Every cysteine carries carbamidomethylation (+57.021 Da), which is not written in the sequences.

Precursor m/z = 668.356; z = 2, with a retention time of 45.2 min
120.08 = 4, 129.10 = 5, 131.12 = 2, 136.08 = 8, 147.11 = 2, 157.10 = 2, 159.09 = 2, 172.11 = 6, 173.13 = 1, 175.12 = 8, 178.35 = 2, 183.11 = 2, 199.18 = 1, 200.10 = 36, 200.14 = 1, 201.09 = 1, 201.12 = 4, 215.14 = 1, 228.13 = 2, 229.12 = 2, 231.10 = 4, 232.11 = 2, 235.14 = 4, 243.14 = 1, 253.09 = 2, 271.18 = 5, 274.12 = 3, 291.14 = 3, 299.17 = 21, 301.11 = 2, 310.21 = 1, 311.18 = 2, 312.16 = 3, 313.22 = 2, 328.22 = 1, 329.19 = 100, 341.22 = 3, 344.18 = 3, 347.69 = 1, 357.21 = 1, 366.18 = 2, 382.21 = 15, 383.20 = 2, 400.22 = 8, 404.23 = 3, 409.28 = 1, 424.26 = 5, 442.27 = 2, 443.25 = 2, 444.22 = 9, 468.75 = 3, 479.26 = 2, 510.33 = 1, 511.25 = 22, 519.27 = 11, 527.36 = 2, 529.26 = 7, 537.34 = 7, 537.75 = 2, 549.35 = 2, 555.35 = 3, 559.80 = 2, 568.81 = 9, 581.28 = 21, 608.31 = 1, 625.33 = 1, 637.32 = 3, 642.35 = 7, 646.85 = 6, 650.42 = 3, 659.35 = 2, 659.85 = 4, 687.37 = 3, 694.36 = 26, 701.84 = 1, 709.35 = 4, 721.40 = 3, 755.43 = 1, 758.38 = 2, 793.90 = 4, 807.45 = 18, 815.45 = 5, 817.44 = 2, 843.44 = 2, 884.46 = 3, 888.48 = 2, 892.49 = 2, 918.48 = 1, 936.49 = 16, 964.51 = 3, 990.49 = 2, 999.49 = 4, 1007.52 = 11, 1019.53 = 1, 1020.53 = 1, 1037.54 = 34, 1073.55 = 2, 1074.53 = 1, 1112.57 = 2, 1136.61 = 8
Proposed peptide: [+43.0058]-GVVTEIIHDPGR
How sure: moderate
Precursor neutral mass: 1334.697 Da
Assigned peaks: 175.12 -> y1, 329.19 -> y3, 444.22 -> y4, 581.28 -> y5, 694.36 -> y6, 347.69 -> y6++, 807.45 -> y7, 936.49 -> y8, 468.75 -> y8++, 1037.54 -> y9, 519.27 -> y9++, 1136.61 -> y10, 568.81 -> y10++, 200.10 -> b2, 299.17 -> b3, 400.22 -> b4, 529.26 -> b5, 642.35 -> b6, 755.43 -> b7, 892.49 -> b8, 1007.52 -> b9, 918.48 -> y8-H2O, 1019.53 -> y9-H2O, 559.80 -> y10-H2O++, 382.21 -> b4-H2O, 511.25 -> b5-H2O, 172.11 -> a2, 271.18 -> a3, 659.35 -> parent-H2O++, 659.85 -> parent-NH3++, 173.13 -> internal VT-CO, 183.11 -> internal VT-H2O, 201.12 -> internal VT, 215.14 -> internal EI-CO, 231.10 -> internal TE, 243.14 -> internal EI, 253.09 -> internal HD, 344.18 -> internal TEI, 366.18 -> internal IHD, 443.25 -> internal VTEI, 479.26 -> internal IIHD, 1020.53 -> y9-H2O isotope

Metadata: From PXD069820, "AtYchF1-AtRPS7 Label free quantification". The sample was sourced from Arabidopsis thaliana. Label-free proteomics of Arabidopsis seedlings overexpressing AtYchF1 or AtRPS7 in their respective knockdown mutant backgrounds. Lines expressing interaction-deficient mutant forms are included to assess the functional significance of the YchF1–RPS7 interaction, with Columbia wild type as a control. Sample conditions: material: whole seedlings; time: 11 days old. Digestion: trypsin. Recorded with HCD fragmentation (instrument: Orbitrap Fusion Lumos).